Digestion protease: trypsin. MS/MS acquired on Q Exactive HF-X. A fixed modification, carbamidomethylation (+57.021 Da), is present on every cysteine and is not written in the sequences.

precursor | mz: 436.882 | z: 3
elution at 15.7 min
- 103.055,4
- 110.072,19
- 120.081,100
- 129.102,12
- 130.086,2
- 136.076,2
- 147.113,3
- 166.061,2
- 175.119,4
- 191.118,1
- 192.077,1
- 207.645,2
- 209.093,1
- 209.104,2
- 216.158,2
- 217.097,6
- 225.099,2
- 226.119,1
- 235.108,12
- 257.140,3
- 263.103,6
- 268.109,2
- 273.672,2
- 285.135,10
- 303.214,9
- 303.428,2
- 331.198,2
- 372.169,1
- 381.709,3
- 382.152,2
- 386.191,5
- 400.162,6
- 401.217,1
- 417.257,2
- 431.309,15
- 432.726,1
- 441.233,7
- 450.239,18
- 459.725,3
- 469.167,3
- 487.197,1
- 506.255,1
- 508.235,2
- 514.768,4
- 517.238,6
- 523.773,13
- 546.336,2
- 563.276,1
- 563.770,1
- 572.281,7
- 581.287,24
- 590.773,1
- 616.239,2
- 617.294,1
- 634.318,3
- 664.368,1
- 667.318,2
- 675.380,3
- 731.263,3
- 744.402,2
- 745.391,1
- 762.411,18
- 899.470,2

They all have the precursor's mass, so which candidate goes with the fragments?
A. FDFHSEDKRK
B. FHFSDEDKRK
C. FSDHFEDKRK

Option A, FDFHSEDKRK. Matched b and y ion counts: 15 for A, 10 for B and 11 for C.

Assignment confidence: 0.99
Annotation: 110.072 imm H, 120.081 imm F, 129.102 y1-H2O, 130.086 y1-NH3, 147.113 y1, 207.645 y3-NH3++, 216.158 y3++, 225.099 int(HS), 235.108 a2, 257.140 int(FH-CO), 263.103 b2, 273.672 y4++, 285.135 int(FH), 303.214 y2, 372.169 int(FHS), 381.709 y6++, 382.152 b6++, 400.162 int(DFH), 431.309 y3, 441.233 y7-H2O++, 450.239 y7++, 469.167 int(HSED), 487.197 int(DFHS), 514.768 y8-H2O++, 523.773 y8++, 546.336 y4, 572.281 y9-H2O++, 581.287 y9++, 675.380 y5, 744.402 y6-H2O, 745.391 y6-NH3, 762.411 y6, 899.470 y7